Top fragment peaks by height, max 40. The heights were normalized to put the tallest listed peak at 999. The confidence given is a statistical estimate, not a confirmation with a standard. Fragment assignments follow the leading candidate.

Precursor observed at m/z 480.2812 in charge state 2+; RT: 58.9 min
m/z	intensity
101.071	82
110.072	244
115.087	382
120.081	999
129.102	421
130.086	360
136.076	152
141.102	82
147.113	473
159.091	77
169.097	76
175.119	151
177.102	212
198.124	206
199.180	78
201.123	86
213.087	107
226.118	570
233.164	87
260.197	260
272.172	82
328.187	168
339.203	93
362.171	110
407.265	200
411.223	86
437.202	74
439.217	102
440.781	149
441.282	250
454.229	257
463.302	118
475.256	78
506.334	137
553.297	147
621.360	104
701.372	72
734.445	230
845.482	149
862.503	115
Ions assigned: {"147.11": "y1", "260.20": "y2", "407.27": "y3", "506.33": "y4", "621.36": "y5", "734.45": "y6", "862.50": "y7", "226.12": "b2", "339.20": "b3", "454.23": "b4", "553.30": "b5", "129.10": "y1-H2O", "130.09": "y1-NH3", "845.48": "y7-NH3", "437.20": "b4-NH3", "198.12": "a2", "328.19": "internal LDV", "362.17": "internal DVF", "475.26": "internal LDVF", "101.07": "immonium Q", "120.08": "immonium F"}
Candidate: PQLDVFLK
Match probability: 0.99
Alternatives: none close
Modified residues: none
Formula: C46H74N10O12
Precursor mass error: -1.0 ppm
Share of listed intensity explained: 67%
Bond coverage: 7 of 7
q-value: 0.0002
Protein match: ATP synthase subunit g (ATPsynG, Q9VKM3)
Protein positions: 21-28
Species: Drosophila melanogaster
Precursor neutral mass: 958.548 Da
Order taken from the database: none

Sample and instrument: The sample analysed here came from Drosophila melanogaster. Proteins were cut into peptides with trypsin. Acquired on Q Exactive with HCD.